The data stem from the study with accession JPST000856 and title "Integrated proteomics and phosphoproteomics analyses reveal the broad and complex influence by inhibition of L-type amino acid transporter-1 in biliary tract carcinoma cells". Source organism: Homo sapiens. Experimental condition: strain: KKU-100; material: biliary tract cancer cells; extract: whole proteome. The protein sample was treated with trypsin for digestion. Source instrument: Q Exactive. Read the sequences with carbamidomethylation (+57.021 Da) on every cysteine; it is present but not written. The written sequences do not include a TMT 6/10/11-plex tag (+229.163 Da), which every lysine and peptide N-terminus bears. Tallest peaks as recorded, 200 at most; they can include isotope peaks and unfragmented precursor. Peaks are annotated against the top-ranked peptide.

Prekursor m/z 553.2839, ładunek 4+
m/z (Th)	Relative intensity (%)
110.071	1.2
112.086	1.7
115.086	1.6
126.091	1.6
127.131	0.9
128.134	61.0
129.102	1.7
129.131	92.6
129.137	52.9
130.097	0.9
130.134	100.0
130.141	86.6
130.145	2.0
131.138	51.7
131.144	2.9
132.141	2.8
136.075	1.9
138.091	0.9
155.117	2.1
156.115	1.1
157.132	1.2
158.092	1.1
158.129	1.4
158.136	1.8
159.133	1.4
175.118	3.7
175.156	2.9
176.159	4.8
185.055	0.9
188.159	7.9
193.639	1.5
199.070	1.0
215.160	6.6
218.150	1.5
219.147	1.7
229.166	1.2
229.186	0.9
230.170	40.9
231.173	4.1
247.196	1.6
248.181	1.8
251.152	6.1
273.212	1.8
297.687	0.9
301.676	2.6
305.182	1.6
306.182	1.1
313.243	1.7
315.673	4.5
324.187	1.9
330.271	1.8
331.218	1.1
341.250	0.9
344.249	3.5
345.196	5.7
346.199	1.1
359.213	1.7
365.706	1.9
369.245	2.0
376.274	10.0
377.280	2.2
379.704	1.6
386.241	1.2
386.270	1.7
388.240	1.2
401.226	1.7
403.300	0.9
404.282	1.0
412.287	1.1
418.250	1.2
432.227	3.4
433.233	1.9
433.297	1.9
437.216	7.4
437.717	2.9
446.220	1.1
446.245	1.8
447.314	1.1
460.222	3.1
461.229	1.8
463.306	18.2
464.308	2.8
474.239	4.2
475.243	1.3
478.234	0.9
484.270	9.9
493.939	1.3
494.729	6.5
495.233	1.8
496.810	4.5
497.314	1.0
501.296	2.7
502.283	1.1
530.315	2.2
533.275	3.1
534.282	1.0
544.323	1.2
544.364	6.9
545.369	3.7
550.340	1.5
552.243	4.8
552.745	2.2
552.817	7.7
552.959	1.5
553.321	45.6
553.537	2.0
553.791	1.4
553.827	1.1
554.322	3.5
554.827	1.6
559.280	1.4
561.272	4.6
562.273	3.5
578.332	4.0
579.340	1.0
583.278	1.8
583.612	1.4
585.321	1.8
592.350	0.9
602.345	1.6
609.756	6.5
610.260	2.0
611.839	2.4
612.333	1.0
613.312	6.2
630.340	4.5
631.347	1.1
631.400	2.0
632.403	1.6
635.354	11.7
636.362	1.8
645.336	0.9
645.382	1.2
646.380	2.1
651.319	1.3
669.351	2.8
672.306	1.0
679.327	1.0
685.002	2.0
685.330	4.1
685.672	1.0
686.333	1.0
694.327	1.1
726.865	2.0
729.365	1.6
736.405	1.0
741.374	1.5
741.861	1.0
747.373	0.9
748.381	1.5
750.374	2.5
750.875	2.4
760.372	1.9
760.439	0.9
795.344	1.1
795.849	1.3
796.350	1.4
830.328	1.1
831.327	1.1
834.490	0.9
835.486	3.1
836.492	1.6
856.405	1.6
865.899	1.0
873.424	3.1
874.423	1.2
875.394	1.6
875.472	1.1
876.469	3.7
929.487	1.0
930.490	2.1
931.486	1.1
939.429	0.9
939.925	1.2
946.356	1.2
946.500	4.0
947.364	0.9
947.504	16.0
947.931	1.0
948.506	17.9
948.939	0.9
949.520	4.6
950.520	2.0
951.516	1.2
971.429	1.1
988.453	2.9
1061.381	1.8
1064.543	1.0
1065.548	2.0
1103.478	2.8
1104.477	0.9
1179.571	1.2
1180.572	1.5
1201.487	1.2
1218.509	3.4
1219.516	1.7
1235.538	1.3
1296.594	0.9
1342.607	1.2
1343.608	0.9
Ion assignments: 376.274 y1 | 463.306 y2 | 578.332 y3 | 635.354 y4 | 496.810 y5(2+) | 611.839 y7(2+) | 669.351 y8(2+) | 726.865 y9(2+) | 386.270 b1 | 193.639 b1(2+) | 501.296 b2 | 251.152 b2(2+) | 630.340 b3 | 315.673 b3(2+) | 379.704 b4(2+) | 873.424 b5 | 437.216 b5(2+) | 988.453 b6 | 494.729 b6(2+) | 1103.478 b7 | 1218.509 b8 | 609.756 b8(2+) | 583.278 b11(3+) | 484.270 b2-NH3 | 612.333 b3-H2O | 613.312 b3-NH3 | 741.374 b4-NH3 | 856.405 b5-NH3 | 971.429 b6-NH3 | 1201.487 b8-NH3 | 865.899 b11-NH3(2+) | 602.345 a3 | 530.315 int. DKG | 645.336 int. DDKG | 112.086 Imm-R-NH3 | 230.170 cleaved tag | 127.131 tag reporter | 128.134 tag reporter | 129.131 tag reporter | 129.137 tag reporter | 130.134 tag reporter | 130.141 tag reporter | 130.145 tag reporter | 131.138 tag reporter | 131.144 tag reporter | 132.141 tag reporter 13C | 231.173 cleaved tag 13C | 377.280 y1 13C | 437.717 b5(2+) 13C | 464.308 y2 13C | 495.233 b6(2+) 13C | 497.314 y5(2+) 13C | 579.340 y3 13C | 583.612 b11(3+) 13C | 610.260 b8(2+) 13C | 631.347 b3 13C | 636.362 y4 13C | 874.423 b5 13C | 1104.477 b7 13C | 1219.516 b8 13C
Leading candidate: RDEQDDDDKGDSK, probability 99%
PTMs: only the fixed ones
Calculated mass: 2209.1067 Da
Mass error: -0.1 ppm
Share of listed intensity explained: 66%
Protein: Golgi phosphoprotein 3 (GOLPH3, Q9H4A6)
Residues the ladder does not order: none